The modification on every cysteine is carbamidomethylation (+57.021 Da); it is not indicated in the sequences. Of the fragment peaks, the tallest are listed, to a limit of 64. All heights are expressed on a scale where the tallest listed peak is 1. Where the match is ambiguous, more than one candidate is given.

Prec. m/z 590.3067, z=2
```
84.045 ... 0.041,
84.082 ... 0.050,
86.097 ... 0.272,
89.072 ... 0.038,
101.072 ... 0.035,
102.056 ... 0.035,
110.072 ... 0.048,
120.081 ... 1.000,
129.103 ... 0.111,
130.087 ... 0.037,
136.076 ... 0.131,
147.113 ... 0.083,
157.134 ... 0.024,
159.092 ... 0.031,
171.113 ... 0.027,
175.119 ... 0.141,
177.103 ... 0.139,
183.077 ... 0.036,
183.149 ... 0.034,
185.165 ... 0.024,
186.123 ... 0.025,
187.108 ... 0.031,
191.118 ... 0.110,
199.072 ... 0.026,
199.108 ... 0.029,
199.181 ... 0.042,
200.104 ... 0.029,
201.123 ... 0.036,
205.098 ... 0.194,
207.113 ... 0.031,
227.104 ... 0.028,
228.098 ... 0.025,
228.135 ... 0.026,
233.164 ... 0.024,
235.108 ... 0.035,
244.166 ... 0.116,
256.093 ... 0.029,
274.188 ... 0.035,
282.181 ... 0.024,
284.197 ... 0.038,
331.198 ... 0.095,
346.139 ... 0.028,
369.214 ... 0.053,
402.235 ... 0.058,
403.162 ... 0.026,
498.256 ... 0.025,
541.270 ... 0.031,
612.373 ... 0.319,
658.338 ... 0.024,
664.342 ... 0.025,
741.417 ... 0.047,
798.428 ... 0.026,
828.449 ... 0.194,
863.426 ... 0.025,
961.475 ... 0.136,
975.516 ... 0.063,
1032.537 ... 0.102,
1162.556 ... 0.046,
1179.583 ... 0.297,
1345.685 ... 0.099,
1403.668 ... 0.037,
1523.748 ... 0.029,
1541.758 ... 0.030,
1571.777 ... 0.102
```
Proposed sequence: FGFSEPIASPK - very strong, 99%
Chemical formula: C56H82N12O16 | Theoretical neutral mass: 1178.5972 Da | Error: +1.4 ppm | Share of listed intensity explained: 61% | Source protein: Ubiquitin-activating enzyme E1 1 (SMACR_01774, A0A8S9A3E3) | Protein positions: 914-924 | Observed mass: 1178.599 Da | Termini: one end was not made by the enzyme | Order taken from the database: P6-I7
Peak labels: 84.05 [immonium E-H2O]; 84.08 [immonium K-NH3]; 86.10 [immonium L/I]; 102.06 [immonium E]; 120.08 [immonium F]; 129.10 [y1-H2O]; 130.09 [y1-NH3]; 147.11 [y1]; 177.10 [a2]; 199.11 [internal EP-CO]; 205.10 [b2]; 207.11 [internal FS-CO]; 227.10 [internal EP]; 235.11 [internal FS]; 244.17 [y2]; 282.18 [internal PIA]; 331.20 [y3]; 369.21 [internal PIAS]; 402.24 [y4]; 612.37 [y6]; 741.42 [y7]; 828.45 [y8]; 975.52 [y9]; 1032.54 [y10]

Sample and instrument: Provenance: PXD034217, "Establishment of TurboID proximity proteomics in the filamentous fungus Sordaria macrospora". organism=Sordaria macrospora. Enzyme used for proteolysis: trypsin. Instrument for these spectra: Q Exactive HF. Processing: isotope clusters collapsed and converted to charge 1; other peaks left as measured.